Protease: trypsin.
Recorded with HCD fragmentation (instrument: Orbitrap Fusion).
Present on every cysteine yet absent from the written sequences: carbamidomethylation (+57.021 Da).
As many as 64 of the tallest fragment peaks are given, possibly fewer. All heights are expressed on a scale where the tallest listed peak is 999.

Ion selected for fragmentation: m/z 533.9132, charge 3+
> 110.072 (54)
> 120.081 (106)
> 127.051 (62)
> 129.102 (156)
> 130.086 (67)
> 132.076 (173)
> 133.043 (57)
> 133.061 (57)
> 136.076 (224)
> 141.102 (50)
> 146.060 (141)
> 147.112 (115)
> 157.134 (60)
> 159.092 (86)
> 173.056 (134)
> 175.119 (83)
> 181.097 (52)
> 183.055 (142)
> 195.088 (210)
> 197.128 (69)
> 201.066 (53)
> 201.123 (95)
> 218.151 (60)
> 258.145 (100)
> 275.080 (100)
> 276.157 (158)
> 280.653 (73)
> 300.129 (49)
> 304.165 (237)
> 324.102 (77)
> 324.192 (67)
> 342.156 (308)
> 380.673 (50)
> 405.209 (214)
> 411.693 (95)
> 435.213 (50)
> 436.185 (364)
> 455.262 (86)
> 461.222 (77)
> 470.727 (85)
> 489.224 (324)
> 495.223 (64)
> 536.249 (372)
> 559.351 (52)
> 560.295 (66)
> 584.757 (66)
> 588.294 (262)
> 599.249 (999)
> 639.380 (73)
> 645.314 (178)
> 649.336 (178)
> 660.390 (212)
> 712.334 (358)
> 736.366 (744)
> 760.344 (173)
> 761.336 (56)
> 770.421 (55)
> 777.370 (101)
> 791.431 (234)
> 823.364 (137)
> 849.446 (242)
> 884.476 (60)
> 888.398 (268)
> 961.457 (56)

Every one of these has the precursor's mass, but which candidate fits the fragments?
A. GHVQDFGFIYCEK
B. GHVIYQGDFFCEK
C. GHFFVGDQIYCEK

The answer is C, GHFFVGDQIYCEK. b and y ions matched to peaks: 8 for A, 4 for B and 14 for C.

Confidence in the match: firm, 99%
Peaks accounted for: 110.072 = Imm-H, 120.081 = Imm-F, 129.102 = y1-H2O, 130.086 = y1-NH3, 133.043 = Imm-C(cam), 136.076 = Imm-Y, 147.112 = y1, 173.056 = GD internal, 195.088 = b2, 258.145 = y2-H2O, 276.157 = y2, 300.129 = y4++, 304.165 = FVG internal, 324.102 = YC internal, 342.156 = b3, 380.673 = b7++, 411.693 = y6-H2O++, 436.185 = y3, 489.224 = b4, 560.295 = a5, 588.294 = b5, 599.249 = y4, 645.314 = b6, 712.334 = y5, 760.344 = b7, 823.364 = y6-NH3, 888.398 = b8